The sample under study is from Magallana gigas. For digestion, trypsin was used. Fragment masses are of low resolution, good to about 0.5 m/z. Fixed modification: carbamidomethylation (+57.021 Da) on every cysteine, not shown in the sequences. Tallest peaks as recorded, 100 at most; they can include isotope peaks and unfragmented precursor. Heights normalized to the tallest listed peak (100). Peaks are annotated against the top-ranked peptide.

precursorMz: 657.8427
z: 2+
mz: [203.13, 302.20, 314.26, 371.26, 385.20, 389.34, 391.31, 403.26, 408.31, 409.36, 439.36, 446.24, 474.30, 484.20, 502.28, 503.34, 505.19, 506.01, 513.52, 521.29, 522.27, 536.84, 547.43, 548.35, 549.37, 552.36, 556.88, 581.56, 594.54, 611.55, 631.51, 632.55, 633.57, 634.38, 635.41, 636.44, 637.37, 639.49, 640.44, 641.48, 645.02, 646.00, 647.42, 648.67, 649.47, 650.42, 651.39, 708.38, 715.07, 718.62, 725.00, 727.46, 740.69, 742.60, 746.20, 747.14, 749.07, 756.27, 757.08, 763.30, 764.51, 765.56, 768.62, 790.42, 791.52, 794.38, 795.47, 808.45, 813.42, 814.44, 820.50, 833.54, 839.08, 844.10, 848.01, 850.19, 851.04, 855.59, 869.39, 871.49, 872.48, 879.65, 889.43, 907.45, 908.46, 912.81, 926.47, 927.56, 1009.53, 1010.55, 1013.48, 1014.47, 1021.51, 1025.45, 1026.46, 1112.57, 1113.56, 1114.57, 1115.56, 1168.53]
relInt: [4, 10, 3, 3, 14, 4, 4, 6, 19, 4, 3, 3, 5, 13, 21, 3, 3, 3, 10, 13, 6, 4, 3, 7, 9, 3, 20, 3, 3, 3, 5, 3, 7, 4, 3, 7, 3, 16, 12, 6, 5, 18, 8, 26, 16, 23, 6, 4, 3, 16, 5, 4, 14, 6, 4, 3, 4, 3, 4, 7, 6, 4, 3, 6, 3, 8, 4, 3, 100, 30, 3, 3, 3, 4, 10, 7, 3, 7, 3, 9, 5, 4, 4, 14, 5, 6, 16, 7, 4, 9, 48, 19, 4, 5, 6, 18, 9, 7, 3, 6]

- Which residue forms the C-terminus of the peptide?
  K (lysine).

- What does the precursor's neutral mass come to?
  1313.671 Da, calculated as (m/z − 1.00728) × 2.

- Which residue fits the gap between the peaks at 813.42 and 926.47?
  Measured gap 113.05 versus residue mass 113.08: a match to leucine or isoleucine (L/I).

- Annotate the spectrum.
  y3+ at 408.31, y4+ at 521.29, y5+ at 650.42, y6+ at 813.42, y7+ at 926.47, y8+ at 1013.48, y9+ at 1112.57, y9++ at 556.88, b2+ at 203.13, b3+ at 302.20, b5+ at 502.28, b7+ at 794.38, b8+ at 907.45, b9+ at 1021.51, b10+ at 1168.53, b4-H2O+ at 371.26, b5-H2O+ at 484.20, b8-H2O+ at 889.43, a5+ at 474.30, prec-H2O++ at 648.67, y3+ M+1 at 409.36, y5+ M+1 at 651.39, y6+ M+1 at 814.44, y7+ M+1 at 927.56, y8+ M+1 at 1014.47, y9+ M+1 at 1113.56

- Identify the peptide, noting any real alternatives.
  MAVSLYEINFK
Posterior probability: 99%

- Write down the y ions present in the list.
  y3, y4, y5, y6, y7, y8 and y9.

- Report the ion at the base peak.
  It is y6+ at m/z 813.42: the last 6 residues (YEINFK), charge 1+.